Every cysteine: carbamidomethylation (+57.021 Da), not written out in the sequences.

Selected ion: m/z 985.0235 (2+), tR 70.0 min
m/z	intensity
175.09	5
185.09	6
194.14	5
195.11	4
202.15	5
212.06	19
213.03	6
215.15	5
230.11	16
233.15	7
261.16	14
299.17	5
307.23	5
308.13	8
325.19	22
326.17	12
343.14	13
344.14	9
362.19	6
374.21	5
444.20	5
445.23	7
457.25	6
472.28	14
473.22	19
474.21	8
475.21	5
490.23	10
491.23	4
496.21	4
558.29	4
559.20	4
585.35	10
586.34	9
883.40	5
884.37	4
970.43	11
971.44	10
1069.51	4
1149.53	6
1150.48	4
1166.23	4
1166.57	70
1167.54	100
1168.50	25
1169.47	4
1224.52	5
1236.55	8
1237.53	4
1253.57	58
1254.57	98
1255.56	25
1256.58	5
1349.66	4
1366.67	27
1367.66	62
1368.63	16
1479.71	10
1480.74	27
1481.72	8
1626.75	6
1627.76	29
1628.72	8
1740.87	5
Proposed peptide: QTIFLLSPVSSTQAGTYR (0.99)
Elemental formula: C88H141N23O28
Calculated mass: 1968.0316 Da
Explained intensity: 38%
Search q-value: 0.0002
Neutral mass: 1968.032 Da
Peak annotations: y1 = 175.09, a2 = 202.15, b2-H2O = 212.06, b2 = 230.11, b3-H2O = 325.19, b3 = 343.14, b4-H2O = 472.28, b4-NH3 = 473.22, b4-NH3 M+1 = 474.21, b4 = 490.23, b4 M+1 = 491.23, y4 = 496.21, b5-H2O = 585.35, y9 = 970.43, y11-NH3 = 1149.53, y11-NH3 M+1 = 1150.48, y11 = 1166.57, y12-NH3 = 1236.55, y12-NH3 M+1 = 1237.53, y12 = 1253.57, y13-NH3 = 1349.66, y13 = 1366.67, y14 = 1479.71, y15 = 1626.75

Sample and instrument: Enzymatic digestion was performed using trypsin. Ions fragmented via HCD. Fragments were measured at unit resolution, so match them within 0.5 m/z.